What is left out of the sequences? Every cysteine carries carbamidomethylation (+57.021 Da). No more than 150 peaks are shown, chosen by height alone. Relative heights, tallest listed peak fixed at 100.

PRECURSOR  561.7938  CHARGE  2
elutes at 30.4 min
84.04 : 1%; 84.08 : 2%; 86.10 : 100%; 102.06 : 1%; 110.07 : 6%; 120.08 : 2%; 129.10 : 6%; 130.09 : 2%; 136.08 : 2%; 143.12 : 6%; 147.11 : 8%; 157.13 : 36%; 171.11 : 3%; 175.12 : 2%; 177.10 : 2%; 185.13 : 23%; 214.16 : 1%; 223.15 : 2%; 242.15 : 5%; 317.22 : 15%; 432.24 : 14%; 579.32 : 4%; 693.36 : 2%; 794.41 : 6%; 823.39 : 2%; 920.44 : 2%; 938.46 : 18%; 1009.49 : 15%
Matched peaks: 84.08 imm. K-NH3, 86.10 imm. L/I, 120.08 imm. F, 129.10 y1-H2O, 130.09 y1-NH3, 143.12 internal GI-CO, 147.11 y1, 157.13 a2, 171.11 internal GI, 185.13 b2, 242.15 b3, 317.22 y3, 432.24 y4, 579.32 y5, 693.36 y6, 794.41 y7, 920.44 y9-H2O, 938.46 y9, 1009.49 y10
Putative peptide: IAGSTNFN[Deamidated]GIK (near certain, 99%)
Modified residues: deamidation on N8; Elemental formula: C49H79N13O17; Theoretical neutral mass: 1121.5717 Da; Error: +1.2 ppm; Intensity explained: 94%; Bond coverage: 9 of 10; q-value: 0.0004; Residues whose order the peaks leave open: G9-I10

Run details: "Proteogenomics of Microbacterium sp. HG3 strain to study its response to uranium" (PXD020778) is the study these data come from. The sample material stems from Microbacterium sp. Sample conditions: strain: HG3. The peptides result from digestion with trypsin. These spectra were measured on Q Exactive HF.